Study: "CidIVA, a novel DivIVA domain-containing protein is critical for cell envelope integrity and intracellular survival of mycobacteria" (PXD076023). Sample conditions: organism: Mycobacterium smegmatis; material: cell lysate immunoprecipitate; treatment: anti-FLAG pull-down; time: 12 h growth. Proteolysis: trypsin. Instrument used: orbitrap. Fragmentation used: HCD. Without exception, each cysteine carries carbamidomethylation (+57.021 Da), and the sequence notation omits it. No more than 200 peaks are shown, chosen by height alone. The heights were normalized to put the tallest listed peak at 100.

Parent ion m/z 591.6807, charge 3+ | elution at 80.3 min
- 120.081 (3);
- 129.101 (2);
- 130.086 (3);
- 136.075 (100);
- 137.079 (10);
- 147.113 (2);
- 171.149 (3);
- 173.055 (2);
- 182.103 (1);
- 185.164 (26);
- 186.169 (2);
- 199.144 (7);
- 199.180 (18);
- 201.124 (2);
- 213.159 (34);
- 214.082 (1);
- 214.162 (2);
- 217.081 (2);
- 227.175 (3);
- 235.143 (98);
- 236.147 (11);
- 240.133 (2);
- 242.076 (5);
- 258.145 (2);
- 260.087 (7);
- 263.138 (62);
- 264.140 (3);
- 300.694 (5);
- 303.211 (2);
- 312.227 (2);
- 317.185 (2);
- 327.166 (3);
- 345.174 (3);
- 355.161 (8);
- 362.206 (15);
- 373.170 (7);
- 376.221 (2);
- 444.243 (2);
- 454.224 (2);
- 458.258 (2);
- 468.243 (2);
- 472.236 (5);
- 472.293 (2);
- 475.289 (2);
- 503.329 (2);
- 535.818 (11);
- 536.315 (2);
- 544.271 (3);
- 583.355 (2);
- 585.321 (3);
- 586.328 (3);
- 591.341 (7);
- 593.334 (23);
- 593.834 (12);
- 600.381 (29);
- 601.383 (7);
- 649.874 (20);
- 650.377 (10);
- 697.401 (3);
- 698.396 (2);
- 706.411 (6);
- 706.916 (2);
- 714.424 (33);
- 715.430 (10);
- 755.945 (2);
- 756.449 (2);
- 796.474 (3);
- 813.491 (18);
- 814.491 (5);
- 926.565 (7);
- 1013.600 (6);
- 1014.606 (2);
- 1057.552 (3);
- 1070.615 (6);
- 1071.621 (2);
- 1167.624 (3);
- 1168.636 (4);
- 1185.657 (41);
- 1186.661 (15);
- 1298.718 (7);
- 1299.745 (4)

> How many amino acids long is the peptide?
16 residues long.

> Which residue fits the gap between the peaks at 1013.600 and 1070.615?
Measured gap 57.015 versus residue mass 57.021: a match to glycine (G).

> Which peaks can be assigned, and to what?
129.101 y1-H2O+, 130.086 y1-NH3+, 136.075 Y immonium, 137.079 Y immonium iso1, 147.113 y1+, 171.149 int. VV-CO, 173.055 int. N[Deamidated]G, 185.164 int. VL-CO, 186.169 int. VL-CO iso1, 199.144 int. VV, 199.180 int. LI-CO, 201.124 int. SL, 213.159 int. VL, 214.162 int. VL iso1, 227.175 int. LI, 235.143 a2+, 236.147 a2+ iso1, 240.133 int. GSL-H2O, 242.076 int. N[Deamidated]GS-H2O, 258.145 int. GSL, 260.087 int. N[Deamidated]GS, 263.138 b2+, 264.140 b2+ iso1, 300.694 y5++, 303.211 y2+, 312.227 int. VVL, 362.206 b3+, 373.170 int. IN[Deamidated]GS, 475.289 b4+, 503.329 y4+, 535.818 y10++, 536.315 y10++ iso1, 583.355 y5-NH3+, 593.334 y11++, 593.834 y11++ iso1, 600.381 y5+, 601.383 y5+ iso1, 649.874 y12++, 650.377 y12++ iso1, 697.401 y6-NH3+, 706.411 y13++, 706.916 y13++ iso1, 714.424 y6+, 715.430 y6+ iso1, 755.945 y14++, 756.449 y14++ iso1, 796.474 y7-NH3+, 813.491 y7+, 814.491 y7+ iso1, 926.565 y8+, 1013.600 y9+, 1014.606 y9+ iso1, 1070.615 y10+, 1071.621 y10+ iso1, 1168.636 y11-NH3+, 1185.657 y11+, 1186.661 y11+ iso1

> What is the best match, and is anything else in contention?
- YVVLIN[Deamidated]GSLVNPSLRK - very high